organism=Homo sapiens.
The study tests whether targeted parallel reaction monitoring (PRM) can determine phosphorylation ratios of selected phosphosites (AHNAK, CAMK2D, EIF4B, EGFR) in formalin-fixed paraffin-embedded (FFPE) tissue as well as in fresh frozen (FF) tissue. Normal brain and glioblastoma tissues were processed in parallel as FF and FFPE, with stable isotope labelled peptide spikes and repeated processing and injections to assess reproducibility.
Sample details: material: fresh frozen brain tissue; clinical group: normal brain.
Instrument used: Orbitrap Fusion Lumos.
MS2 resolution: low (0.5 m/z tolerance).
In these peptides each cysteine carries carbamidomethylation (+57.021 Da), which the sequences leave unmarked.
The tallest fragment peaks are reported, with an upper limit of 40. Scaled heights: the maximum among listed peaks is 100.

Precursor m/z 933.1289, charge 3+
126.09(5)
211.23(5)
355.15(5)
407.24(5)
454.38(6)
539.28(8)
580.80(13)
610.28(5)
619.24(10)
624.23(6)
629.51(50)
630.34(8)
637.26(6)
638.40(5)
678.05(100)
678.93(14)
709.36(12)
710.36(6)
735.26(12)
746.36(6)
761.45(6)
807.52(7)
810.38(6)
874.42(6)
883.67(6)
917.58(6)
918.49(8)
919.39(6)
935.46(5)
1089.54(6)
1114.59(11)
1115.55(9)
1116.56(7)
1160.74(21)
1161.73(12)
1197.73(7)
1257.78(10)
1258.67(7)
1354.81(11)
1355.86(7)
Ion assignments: nothing assigned
Match: no confident match